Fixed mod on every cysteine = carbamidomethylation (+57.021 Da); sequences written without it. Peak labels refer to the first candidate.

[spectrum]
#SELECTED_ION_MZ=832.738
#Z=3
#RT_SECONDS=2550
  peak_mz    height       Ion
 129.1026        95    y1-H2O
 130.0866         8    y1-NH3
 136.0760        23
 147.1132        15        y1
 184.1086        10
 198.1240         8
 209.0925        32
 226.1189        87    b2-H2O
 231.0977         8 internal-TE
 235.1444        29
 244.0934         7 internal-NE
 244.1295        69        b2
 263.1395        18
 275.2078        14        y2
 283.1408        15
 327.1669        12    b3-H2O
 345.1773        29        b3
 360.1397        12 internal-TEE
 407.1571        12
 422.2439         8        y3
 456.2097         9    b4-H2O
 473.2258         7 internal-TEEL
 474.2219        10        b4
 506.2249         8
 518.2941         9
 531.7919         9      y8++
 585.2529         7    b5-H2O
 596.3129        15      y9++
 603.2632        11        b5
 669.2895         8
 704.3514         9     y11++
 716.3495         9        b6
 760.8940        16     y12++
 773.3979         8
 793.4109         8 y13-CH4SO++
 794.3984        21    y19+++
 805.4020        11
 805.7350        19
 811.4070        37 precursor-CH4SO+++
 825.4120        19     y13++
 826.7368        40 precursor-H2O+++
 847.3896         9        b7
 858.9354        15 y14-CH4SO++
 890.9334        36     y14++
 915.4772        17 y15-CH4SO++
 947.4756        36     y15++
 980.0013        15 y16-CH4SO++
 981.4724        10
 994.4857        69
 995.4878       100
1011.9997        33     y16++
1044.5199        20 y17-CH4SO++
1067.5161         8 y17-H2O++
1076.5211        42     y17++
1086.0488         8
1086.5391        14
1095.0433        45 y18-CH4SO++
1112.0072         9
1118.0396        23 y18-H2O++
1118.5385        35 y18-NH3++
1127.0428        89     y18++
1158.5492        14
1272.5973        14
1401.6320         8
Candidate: DKTEELMELTDEQRNELM[Oxidation]KK
Estimated confidence: 0.99
PTMs: oxidation on M18; Calculated mass: 2495.1884 Da; Share of listed intensity explained: 69%; Cleavages seen: 14 of 19; Protein match: Ubiquitin carboxyl-terminal hydrolase 47 (USP47, Q96K76); Protein's organism: Homo sapiens; Order not shown by the fragments: T10-D11, Q13-L17

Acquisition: Sample from Homo sapiens. The peptides come from proteins digested with trypsin. Spectra were acquired by HCD fragmentation.